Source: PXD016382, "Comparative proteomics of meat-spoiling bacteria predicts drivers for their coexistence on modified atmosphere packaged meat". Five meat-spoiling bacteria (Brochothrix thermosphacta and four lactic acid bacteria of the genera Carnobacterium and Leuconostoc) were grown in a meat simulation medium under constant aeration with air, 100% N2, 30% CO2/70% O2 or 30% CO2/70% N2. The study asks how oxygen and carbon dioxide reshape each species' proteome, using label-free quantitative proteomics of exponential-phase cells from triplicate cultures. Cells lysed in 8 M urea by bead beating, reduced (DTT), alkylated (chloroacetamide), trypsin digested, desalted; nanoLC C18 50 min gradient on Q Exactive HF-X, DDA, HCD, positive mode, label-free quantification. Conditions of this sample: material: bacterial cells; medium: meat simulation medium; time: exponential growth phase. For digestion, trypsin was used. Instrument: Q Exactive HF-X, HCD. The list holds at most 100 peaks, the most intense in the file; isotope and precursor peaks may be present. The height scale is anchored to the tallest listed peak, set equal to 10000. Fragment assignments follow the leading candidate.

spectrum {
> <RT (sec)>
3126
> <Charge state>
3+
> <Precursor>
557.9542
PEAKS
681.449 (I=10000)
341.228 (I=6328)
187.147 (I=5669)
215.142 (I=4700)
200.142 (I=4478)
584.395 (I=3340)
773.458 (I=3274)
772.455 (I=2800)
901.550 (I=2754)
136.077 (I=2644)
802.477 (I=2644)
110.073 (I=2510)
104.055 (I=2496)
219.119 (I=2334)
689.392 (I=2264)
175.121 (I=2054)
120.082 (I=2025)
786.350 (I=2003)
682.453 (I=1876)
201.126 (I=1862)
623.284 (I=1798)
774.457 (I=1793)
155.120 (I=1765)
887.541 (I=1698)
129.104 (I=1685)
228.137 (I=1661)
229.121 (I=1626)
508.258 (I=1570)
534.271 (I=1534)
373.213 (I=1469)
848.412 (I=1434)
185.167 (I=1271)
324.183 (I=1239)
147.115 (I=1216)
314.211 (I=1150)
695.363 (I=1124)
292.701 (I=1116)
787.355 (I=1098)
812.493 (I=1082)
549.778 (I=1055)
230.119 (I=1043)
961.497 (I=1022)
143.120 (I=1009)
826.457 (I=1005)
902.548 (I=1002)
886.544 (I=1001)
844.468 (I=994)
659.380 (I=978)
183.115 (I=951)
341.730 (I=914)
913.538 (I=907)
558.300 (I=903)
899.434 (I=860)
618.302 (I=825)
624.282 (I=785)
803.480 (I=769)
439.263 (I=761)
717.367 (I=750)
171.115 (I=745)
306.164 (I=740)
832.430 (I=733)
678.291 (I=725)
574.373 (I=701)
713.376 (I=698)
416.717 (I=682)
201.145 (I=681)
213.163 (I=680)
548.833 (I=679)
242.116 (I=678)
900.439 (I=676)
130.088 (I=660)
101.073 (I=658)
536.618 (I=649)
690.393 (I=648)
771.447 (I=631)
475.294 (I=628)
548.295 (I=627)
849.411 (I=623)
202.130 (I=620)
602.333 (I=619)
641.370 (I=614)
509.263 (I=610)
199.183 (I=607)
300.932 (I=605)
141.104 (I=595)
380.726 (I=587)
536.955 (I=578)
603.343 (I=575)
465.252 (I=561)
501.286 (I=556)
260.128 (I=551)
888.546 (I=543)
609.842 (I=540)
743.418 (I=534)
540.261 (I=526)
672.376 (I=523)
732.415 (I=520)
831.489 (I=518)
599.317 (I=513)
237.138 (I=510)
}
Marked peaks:
  147.115 y(1) +K
  373.213 y(3) +PE
  618.302 y(5) +MN
  717.367 y(6) +V
  848.412 y(7) +M
  961.497 y(8) +L
  549.778 y(9)++ +H
  599.317 y(10)++ +V
  713.376 y(12)++ +LD
  129.104 y(1)-H2O
  130.088 y(1)-NH3
  183.115 b(2)-CH4SO
  219.119 a(2)
  536.618 precursor-CH4SO+++
  104.055 immonium M
  110.073 immonium H
  536.955 precursor-CH4SO+++ M+1
  849.411 y(7) M+1
Likeliest peptide: M(+15.99)VLDVHLMVMNPEK
Conf.: fairly high, 90%
Formula: C72H122N18O21S3
Calculated mass: 1670.8194 Da
Bond coverage: 9 of 13
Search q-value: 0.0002
Residues the ladder does not order: M1-V2, L3-D4, M10-N11, P12-E13
Looks chimeric with: QTLLFSATMPPAIKR, 3+, precursor 558.66. Ions: y(1) 175.121, y(5) 584.395, y(6) 681.449, b(6) 690.393, y(7) 812.493, y(8) 913.538